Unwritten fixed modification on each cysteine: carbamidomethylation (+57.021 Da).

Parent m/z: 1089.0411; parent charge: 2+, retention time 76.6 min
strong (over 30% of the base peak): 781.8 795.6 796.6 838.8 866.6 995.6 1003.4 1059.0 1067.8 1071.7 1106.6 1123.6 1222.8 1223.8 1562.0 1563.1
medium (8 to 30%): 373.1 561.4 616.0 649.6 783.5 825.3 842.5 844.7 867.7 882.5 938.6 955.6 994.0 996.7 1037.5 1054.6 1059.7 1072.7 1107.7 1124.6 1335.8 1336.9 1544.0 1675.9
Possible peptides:
#1 [Carbamyl]-EAEENPELVQEAPHTTIVK - 85%
#2 something else - 15%
Error: +1.3 ppm
Taxon: Bacillus subtilis
Neutral mass: 2176.068 Da
Peak identities: y7 795.6, y10 1123.6, y14 1562.0, y18^2 1003.4, y9 995.6, y14^2 781.8, y11 1222.8, y8 866.6, y14 M+1 1563.1, y15^2 838.8, y7 M+1 796.6, y11 M+1 1223.8, b9 1054.6, y12 1335.8, b7 842.5, y9 M+1 996.7, b9-NH3 1037.5, y10 M+1 1124.6, b8 955.6, y8 M+1 867.7, b7-NH3 825.3, b3 373.1, y14-H2O 1544.0, b8-NH3 938.6, y5 561.4, y15 1675.9

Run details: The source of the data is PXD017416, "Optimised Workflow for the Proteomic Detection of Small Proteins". Organism(s): Bacillus subtilis subsp. subtilis str. 168. Conditions of this sample: strain: 168 trp+; material: cells; extract: Lys-C digest; method: LTQ Orbitrap Elite, CID. The spectra were recorded with CID fragmentation. Fragment masses are of low resolution, good to about 0.5 m/z.